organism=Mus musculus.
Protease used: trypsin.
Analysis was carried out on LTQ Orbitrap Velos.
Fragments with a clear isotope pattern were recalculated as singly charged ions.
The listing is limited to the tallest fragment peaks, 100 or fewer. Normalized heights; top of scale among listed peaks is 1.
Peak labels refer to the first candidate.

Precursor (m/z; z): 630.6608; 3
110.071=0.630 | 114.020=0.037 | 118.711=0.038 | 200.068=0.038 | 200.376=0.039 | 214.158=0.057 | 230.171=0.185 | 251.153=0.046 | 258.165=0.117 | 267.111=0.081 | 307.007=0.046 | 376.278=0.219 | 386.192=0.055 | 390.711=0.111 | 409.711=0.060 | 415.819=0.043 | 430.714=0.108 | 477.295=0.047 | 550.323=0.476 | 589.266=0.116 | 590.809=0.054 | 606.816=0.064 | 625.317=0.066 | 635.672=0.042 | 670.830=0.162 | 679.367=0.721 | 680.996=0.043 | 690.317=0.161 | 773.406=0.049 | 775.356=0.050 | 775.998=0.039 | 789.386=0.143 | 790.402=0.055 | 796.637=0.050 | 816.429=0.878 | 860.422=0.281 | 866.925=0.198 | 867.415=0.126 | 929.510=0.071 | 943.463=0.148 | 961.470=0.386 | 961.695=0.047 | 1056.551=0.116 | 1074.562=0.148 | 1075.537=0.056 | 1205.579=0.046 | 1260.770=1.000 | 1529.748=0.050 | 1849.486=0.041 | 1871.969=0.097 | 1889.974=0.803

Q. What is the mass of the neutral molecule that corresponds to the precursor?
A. 1888.961 Da, found by subtracting 1.00728 from the m/z and multiplying the difference by 3.

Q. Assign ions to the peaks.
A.
y1 +K(tmt) 376.278
y2 +C(pam) 550.323
y3 +E 679.367
y4 +H 816.429
y5 +L 929.510
b3 +(tmt)-DED 589.266
b4 +T 690.317
b5 +V 789.386
b6 +A 860.422
b7 +T 961.470
b8 +L 1074.562
b10++ +HE 670.830
b7-H2O 943.463
b8-H2O 1056.551
prec 1889.974
int LH 251.153
int HE 267.111
immonium H 110.071
intact tag 230.171

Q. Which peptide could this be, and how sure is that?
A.
1. (tmt)-DEDTVATLHEC(pam)K(tmt), probability 0.99